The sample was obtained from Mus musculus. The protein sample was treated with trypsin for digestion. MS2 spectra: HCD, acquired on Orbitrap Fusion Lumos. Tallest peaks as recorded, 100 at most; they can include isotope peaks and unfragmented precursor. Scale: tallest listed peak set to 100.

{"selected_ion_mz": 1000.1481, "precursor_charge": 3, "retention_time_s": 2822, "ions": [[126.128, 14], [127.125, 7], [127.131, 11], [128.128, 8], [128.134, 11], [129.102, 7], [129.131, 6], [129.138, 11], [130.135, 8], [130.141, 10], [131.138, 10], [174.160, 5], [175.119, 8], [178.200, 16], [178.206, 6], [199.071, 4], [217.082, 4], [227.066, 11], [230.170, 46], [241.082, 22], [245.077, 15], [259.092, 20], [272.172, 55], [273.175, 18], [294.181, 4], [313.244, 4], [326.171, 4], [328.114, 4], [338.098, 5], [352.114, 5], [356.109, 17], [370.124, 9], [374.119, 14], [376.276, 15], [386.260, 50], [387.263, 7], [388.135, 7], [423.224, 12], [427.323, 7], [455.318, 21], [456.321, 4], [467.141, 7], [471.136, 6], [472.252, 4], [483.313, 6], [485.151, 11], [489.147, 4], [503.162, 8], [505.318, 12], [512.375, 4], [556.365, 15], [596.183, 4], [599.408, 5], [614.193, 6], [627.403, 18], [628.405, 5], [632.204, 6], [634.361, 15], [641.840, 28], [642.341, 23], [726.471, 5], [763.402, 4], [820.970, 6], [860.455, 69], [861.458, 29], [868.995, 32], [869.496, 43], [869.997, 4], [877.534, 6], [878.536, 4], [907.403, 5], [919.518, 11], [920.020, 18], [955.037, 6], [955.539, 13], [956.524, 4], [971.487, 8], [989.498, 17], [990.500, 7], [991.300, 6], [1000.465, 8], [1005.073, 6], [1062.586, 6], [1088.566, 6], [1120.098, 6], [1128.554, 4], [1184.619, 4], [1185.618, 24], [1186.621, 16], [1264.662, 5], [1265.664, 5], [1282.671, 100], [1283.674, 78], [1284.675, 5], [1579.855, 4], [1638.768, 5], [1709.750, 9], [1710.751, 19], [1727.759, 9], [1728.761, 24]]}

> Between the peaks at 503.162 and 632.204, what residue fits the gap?
Difference 129.042, in line with glutamate (E) (residue mass 129.043).

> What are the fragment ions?
376.28 y1 +K[+229.1629], 505.32 y2 +E, 634.36 y3 +E, 763.40 y4 +E, 860.46 y5 +P, 989.50 y6 +E, 1088.57 y7 +V, 1185.62 y8 +P, 1282.67 y9 +P, 641.84 y9(2+), 869.00 y11(2+) +PK[+229.1629], 919.52 y12(2+) +T, 955.04 y13(2+) +A, 245.08 b2 +ED, 374.12 b3 +E, 503.16 b4 +E, 632.20 b5 +E, 991.30 b8 +EDD, 971.49 y6-H2O, 1264.66 y9-H2O, 227.07 b2-H2O, 356.11 b3-H2O, 485.15 b4-H2O, 614.19 b5-H2O, 217.08 a2, 241.08 int. EE-H2O, 259.09 int. EE, 294.18 int. PPV, 326.17 int. PVE, 370.12 int. EEE-H2O, 388.14 int. EEE, 423.22 int. PPVE, 427.32 int. PK[+229.1629]-CO, 455.32 int. PK[+229.1629], 489.15 int. EEDD, 556.37 int. TPK[+229.1629], 627.40 int. ATPK[+229.1629], 877.53 int. PK[+229.1629]PPVE, 230.17 intact tag, 126.13 reporter, 127.13 reporter, 127.13 reporter, 128.13 reporter, 128.13 reporter, 129.13 reporter, 129.14 reporter, 130.14 reporter, 130.14 reporter, 131.14 reporter, 456.32 int. PK[+229.1629] iso1, 628.41 int. ATPK[+229.1629] iso1, 642.34 y9(2+) iso1, 861.46 y5 iso1, 869.50 y11(2+) iso1, 870.00 y11(2+) iso2, 878.54 int. PK[+229.1629]PPVE iso1, 920.02 y12(2+) iso1, 990.50 y6 iso1, 1186.62 y8 iso1, 1265.66 y9-H2O iso1, 1283.67 y9 iso1, 1284.68 y9 iso2

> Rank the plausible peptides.
EDEEEEDDVATPK[+229.1629]PPVEPEEEK[+229.1629]
Chance of being right: 0.99